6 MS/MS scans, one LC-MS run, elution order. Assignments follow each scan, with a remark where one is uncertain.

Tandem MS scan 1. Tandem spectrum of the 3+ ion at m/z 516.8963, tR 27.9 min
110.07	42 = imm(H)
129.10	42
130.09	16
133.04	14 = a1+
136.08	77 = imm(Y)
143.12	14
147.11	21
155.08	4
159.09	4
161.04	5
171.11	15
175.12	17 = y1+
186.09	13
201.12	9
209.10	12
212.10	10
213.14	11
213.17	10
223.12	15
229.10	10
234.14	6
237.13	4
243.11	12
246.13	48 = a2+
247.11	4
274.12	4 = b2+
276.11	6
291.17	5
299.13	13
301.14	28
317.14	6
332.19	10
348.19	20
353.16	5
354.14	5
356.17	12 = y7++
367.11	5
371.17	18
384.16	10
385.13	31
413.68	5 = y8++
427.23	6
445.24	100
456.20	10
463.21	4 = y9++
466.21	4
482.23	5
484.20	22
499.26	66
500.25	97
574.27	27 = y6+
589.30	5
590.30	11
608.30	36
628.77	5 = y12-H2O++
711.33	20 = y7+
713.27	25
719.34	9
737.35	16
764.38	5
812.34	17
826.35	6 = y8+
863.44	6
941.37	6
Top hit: C[+57.0215]IEGYVDHGGNNGR as its M+1 isotope 0.85 or other 0.15
Monoisotopic mass: 1546.6583 Da

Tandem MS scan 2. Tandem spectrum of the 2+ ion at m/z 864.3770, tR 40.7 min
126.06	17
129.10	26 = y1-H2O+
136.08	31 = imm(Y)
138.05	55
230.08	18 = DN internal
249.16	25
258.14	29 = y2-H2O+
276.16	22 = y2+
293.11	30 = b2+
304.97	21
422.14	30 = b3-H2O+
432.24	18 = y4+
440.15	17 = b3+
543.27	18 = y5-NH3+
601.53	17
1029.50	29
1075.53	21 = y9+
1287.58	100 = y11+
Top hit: EYM[+15.9949]PDNC[+57.0215]LQQGVEK as its M+1 isotope 0.90
Monoisotopic mass: 1725.7338 Da

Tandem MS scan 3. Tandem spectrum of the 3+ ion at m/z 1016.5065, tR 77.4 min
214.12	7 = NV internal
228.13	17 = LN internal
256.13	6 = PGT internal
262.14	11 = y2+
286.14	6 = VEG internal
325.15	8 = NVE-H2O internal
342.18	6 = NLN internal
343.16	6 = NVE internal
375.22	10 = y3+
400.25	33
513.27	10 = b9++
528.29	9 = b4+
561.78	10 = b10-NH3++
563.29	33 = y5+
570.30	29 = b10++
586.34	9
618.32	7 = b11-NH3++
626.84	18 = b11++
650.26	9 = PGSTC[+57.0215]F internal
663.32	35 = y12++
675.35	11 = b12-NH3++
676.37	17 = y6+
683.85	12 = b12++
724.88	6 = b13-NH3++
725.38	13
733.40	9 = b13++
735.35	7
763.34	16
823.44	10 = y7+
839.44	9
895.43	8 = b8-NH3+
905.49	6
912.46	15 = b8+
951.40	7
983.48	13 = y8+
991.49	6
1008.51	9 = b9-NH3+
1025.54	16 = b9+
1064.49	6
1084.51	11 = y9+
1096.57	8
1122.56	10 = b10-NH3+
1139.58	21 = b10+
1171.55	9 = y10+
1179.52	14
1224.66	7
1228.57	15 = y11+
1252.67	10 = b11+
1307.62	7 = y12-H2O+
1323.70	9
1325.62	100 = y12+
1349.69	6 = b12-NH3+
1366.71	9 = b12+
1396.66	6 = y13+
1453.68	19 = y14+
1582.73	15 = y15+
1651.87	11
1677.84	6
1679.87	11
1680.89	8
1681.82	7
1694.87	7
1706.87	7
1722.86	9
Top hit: K[+43.0058]EARPGTELNLNVEGAPGSTC[+57.0215]FIGMLDK 0.60 or [+43.0058]-KEARPGTELNLNVEGAPGSTC[+57.0215]FIGMLDK 0.25

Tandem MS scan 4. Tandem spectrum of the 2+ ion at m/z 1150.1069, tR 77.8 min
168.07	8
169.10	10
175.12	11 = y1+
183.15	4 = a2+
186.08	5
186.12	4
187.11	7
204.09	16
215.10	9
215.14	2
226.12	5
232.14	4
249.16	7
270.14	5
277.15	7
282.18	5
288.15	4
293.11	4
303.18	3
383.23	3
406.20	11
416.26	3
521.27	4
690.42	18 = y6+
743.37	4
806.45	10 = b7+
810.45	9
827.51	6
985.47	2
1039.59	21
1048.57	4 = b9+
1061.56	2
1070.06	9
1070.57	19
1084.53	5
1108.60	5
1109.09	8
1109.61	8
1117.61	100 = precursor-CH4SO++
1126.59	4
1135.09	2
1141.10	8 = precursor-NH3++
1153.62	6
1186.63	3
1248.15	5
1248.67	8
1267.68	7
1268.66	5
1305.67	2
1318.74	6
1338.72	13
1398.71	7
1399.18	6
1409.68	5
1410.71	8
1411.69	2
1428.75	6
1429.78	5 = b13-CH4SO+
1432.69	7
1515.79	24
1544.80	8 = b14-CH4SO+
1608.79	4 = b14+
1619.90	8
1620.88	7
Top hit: IPPLRNDIEANIM[+15.9949]DLSTITR as its M+1 isotope 0.55 or other 0.45

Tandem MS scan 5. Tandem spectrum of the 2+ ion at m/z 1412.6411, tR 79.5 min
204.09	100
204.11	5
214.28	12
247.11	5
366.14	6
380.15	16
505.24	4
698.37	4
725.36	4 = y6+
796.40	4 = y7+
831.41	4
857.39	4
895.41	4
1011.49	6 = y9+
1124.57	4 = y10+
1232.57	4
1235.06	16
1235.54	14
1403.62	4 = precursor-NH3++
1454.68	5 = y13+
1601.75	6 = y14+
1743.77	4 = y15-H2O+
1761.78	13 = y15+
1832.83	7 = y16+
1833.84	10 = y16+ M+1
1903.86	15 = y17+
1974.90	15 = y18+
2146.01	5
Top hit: ANDTNYGLAAAC[+57.0215]FTNDLNTANTFTSR as its M+1 isotope 0.85 or other 0.15
Monoisotopic mass: 2822.2566 Da

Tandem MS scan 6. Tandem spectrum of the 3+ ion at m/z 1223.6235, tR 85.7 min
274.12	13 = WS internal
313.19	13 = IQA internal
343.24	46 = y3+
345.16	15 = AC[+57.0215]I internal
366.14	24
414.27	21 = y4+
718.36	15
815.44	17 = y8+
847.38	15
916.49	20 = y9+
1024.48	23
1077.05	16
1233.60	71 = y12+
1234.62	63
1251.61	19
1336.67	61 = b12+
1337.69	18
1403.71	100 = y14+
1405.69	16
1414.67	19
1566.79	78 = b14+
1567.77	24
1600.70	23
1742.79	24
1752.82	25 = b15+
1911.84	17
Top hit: GITTDLTYRDSITEWSIQAIGISETTGAC[+57.0215]IAVPK as its M+1 isotope 0.85 or other 0.15
Monoisotopic mass: 3666.8451 Da

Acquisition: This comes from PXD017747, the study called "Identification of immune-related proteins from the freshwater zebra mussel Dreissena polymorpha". The origin of the sample is Dreissena polymorpha. The digest was prepared with trypsin. The measurements were made on Q Exactive HF.